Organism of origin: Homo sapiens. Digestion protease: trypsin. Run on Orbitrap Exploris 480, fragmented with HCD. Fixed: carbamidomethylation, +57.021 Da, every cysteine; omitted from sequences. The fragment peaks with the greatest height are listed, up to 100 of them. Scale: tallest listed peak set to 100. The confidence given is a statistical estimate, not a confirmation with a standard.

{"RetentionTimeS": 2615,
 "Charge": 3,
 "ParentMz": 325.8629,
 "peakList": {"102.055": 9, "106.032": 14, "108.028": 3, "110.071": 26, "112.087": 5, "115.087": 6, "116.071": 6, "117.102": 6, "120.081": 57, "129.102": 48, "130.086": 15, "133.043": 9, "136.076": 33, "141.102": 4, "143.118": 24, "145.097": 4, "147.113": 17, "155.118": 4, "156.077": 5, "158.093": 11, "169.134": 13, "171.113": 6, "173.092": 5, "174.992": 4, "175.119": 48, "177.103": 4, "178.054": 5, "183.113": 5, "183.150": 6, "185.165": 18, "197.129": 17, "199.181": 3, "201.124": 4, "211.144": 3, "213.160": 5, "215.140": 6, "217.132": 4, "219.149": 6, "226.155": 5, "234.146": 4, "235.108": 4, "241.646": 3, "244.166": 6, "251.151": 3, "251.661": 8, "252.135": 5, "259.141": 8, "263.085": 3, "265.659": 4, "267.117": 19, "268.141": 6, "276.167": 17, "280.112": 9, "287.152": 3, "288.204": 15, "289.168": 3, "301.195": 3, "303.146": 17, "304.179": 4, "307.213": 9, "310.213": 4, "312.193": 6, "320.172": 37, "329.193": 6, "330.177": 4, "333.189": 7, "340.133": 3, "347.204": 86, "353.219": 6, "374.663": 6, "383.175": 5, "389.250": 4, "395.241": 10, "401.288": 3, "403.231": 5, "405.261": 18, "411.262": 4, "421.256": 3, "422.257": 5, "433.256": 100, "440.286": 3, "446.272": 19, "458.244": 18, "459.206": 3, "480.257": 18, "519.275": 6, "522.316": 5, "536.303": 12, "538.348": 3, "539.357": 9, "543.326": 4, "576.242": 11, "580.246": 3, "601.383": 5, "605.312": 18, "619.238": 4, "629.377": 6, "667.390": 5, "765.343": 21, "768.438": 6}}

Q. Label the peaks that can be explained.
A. y1 175.119 | y2 276.167 | y3 347.204 | y4 446.272 | y5 543.326 | b2 320.172 | b3 433.256 | b3 2+ 217.132 | b4 2+ 265.659 | b5 629.377 | y1-NH3 158.093 | y2-NH3 259.141 | y3-H2O 329.193 | y3-NH3 330.177 | b2-NH3 303.146 | a3 405.261 | a5 601.383 | internal LPV 310.213 | immonium R-NH3 112.087 | immonium Y 136.076

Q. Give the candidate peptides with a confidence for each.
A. YRLPVATR (confidence 99%)

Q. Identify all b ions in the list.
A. b2, b3, b4 and b5.

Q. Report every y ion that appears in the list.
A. y1, y2, y3, y4 and y5.